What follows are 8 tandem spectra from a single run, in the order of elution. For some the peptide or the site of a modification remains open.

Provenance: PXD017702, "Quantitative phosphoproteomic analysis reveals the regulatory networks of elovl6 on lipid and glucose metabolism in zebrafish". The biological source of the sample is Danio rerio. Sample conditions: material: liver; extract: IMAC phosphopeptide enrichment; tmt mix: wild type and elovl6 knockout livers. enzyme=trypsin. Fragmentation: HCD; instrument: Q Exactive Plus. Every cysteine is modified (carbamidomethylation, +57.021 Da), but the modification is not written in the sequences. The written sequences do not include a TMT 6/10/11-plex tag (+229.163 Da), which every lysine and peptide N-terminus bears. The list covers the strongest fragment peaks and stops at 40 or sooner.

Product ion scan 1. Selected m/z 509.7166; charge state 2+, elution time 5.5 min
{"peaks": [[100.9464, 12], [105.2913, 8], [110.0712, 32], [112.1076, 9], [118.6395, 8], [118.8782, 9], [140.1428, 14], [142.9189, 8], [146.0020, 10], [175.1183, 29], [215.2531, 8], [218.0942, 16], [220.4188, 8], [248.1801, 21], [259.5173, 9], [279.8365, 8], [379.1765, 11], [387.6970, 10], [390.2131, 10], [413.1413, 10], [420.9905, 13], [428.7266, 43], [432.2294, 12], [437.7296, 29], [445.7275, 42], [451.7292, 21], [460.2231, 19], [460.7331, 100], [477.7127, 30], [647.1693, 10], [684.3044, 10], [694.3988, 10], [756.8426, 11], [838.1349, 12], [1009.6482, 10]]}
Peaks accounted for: no ion series assigned
Likeliest peptide: unknown

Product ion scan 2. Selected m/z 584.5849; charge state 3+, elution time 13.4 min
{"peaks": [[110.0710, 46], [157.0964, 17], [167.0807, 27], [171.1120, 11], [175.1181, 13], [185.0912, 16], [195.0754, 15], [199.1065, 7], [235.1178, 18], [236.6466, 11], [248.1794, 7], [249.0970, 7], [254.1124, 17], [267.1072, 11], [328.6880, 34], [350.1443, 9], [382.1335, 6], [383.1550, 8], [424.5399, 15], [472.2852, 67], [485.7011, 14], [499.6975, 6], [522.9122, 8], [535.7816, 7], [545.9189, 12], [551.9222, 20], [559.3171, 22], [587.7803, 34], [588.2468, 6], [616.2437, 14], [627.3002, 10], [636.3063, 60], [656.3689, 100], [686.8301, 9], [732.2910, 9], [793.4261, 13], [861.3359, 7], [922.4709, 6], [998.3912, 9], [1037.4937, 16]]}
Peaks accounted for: no ion series assigned
Likeliest peptide: no reliable match

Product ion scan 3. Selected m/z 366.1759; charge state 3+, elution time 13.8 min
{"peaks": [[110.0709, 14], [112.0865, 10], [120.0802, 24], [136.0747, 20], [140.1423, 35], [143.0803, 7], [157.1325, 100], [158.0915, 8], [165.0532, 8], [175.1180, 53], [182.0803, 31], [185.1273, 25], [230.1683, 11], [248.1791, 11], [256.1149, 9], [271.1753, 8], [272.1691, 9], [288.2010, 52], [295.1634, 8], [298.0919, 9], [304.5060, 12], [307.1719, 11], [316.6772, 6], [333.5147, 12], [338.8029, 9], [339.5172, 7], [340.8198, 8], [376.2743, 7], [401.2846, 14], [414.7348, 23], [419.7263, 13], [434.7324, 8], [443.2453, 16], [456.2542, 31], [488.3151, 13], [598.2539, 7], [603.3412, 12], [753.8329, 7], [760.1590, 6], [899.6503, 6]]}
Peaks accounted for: no ion series assigned
Likeliest peptide: not identified

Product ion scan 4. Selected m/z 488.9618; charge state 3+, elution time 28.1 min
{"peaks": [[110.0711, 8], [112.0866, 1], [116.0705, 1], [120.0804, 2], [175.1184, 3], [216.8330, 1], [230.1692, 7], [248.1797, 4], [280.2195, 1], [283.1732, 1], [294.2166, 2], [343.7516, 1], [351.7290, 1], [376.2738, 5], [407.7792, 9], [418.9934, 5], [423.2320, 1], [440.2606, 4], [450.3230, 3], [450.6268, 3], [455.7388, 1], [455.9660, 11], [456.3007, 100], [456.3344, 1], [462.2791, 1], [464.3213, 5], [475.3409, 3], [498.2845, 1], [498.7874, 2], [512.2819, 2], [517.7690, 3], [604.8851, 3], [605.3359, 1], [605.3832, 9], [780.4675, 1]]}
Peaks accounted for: 112.0866 imm R-NH3; 175.1184 y1; 230.1692 tag ion; 294.2166 b1^2; 343.7516 b2^2; 407.7792 b3^2; 440.2606 y4-H3PO4; 456.3007 parent-H3PO4^3; 464.3213 b4^2; 780.4675 y7-H3PO4
Likeliest peptide: KVQIPVS[Phospho]R [0.55]

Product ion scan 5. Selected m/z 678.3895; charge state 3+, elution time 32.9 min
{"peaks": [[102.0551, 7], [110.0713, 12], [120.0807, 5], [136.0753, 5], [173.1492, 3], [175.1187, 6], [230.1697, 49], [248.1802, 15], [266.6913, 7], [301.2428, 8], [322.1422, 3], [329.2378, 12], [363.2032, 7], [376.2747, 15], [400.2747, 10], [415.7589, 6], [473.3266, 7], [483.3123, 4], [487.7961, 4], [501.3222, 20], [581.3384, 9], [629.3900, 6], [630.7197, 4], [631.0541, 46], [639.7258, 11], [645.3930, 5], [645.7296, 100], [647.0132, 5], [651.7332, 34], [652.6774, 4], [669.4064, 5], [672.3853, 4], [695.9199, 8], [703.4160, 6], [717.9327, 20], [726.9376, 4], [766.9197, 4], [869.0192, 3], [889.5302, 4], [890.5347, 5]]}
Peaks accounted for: 230.1697 tag ion; 266.6913 y2^2; 301.2428 a1; 329.2378 b1; 376.2747 y1; 400.2747 b2; 415.7589 y5-H3PO4^2; 473.3266 a3; 483.3123 b3-H2O; 501.3222 b3; 645.7296 parent-H3PO4^3; 669.4064 y10-H3PO4^2; 672.3853 parent-H2O^3; 717.9327 y11-H3PO4^2; 766.9197 y11^2
Likeliest peptide: VATPPPTVLQTS[Phospho]RK [0.45]; or VATPPPTVLQT[Phospho]SRK [0.25]; or VATPPPT[Phospho]VLQTSRK [0.15]
Localization is not certain.

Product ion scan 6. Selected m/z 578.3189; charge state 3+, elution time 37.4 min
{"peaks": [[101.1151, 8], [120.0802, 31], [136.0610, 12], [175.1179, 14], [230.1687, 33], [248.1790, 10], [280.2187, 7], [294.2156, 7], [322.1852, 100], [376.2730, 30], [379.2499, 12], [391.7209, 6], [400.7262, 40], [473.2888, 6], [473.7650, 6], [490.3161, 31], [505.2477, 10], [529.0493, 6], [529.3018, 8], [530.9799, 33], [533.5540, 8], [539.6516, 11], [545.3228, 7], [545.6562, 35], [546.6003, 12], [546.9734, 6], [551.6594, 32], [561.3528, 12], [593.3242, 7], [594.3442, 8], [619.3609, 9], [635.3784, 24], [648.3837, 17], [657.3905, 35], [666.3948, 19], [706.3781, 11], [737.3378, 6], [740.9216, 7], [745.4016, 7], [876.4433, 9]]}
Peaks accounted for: 120.0802 imm F; 175.1179 y1; 230.1687 tag ion; 294.2156 b1^2; 322.1852 y2; 379.2499 b3-H3PO4^2; 545.6562 parent-H3PO4^3; 657.3905 b8-H3PO4^2; 706.3781 b8^2
Likeliest peptide: KTS[Phospho]LSLQDFR [0.35]; or KT[Phospho]SLSLQDFR [0.05]; or KTSLS[Phospho]LQDFR [0.05]
Localization is not certain.

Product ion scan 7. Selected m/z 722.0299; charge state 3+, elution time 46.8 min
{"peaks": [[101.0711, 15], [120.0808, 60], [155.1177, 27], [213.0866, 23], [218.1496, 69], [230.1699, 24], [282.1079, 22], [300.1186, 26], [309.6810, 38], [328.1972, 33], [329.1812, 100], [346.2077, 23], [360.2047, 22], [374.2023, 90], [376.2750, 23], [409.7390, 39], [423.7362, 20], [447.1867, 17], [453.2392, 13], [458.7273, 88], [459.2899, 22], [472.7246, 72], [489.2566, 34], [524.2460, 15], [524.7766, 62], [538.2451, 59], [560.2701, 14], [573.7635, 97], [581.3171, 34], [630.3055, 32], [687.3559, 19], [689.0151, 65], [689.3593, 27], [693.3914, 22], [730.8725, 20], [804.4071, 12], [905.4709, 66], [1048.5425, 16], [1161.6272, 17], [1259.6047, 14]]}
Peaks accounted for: 230.1699 tag ion; 376.2750 y1; 524.7766 y8-H3PO4^2; 573.7635 y8^2; 581.3171 y9-H3PO4^2; 630.3055 y9^2; 689.3593 parent-H3PO4^3; 1048.5425 y8-H3PO4; 1161.6272 y9-H3PO4; 1259.6047 y9
Likeliest peptide: LTGPSGYLS[Phospho]DGPGNYK [0.45]; or LTGPSGY[Phospho]LSDGPGNYK [0.05]
Localization is not certain.

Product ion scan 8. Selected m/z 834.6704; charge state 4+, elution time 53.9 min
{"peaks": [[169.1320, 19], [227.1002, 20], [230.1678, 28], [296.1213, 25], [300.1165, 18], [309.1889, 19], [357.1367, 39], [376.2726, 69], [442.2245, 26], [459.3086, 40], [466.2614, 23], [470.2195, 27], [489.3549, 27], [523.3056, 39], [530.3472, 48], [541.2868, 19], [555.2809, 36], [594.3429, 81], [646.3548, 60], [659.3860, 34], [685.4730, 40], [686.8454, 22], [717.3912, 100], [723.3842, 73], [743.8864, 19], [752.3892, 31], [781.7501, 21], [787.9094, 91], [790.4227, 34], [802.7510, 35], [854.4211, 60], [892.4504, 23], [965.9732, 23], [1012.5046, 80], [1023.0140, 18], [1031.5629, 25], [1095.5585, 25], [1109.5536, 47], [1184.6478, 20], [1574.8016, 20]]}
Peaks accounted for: 227.1002 internal PE; 230.1678 tag ion; 300.1165 internal PSD; 357.1367 internal PSDG; 376.2726 y1; 459.3086 y2-CH4SO; 466.2614 internal PPSLA; 470.2195 internal PSDGI; 523.3056 y2; 530.3472 y3-CH4SO; 594.3429 y3; 646.3548 b4; 659.3860 y4-CH4SO; 717.3912 b5; 723.3842 y4; 790.4227 y5-CH4SO; 854.4211 y5; 1012.5046 b8-H3PO4; 1031.5629 y8-CH4SO; 1095.5585 y8; 1109.5536 b9-H3PO4; 1574.8016 b14-H3PO4
Likeliest peptide: TVTDAPES[Phospho]PPPSLAPSDGIVGALMEAM[Oxidation]K [0.90]